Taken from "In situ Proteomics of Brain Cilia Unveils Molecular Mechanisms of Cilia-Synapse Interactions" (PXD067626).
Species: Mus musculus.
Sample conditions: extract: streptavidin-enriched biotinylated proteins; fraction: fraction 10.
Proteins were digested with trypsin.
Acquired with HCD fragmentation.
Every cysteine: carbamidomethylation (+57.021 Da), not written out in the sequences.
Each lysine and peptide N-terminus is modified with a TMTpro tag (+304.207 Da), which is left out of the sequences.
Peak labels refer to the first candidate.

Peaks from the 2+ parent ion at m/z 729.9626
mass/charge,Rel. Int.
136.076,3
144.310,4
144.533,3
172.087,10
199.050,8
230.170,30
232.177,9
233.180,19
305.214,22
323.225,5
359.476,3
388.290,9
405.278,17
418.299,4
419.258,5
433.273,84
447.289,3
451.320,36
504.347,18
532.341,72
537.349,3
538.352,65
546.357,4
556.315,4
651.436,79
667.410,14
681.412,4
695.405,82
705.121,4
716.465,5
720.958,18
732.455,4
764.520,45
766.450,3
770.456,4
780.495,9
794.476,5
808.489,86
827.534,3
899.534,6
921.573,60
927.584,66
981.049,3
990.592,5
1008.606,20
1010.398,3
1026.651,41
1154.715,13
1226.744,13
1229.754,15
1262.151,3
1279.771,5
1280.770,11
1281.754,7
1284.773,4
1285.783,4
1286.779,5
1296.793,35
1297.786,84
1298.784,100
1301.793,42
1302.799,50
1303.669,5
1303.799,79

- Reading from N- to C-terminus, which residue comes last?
  That is lysine (K).

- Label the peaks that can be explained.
  y1 451.320
y2 538.352
y3 651.436
y4 764.520
y5 927.584
y6 1026.651
b1 433.273
b2 532.341
b3 695.405
b4 808.489
b5 921.573
b6 1008.606
b6-H2O 990.592
a1 405.278
a2 504.347
a3 667.410
a4 780.495
precursor-H2O 2+ 720.958
Y immonium 136.076
tag ion 305.214

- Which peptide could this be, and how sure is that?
  QVYILSK
Conf.: 0.99

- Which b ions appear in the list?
  b1, b2, b3, b4, b5 and b6.

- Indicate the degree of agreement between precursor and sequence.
  The mass error is +0.2 ppm, as the calculated m/z is 729.9624.

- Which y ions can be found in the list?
  y1, y2, y3, y4, y5 and y6.

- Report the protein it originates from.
  Elongation factor Tu, mitochondrial (Tufm, Q8BFR5), residues 355 to 361.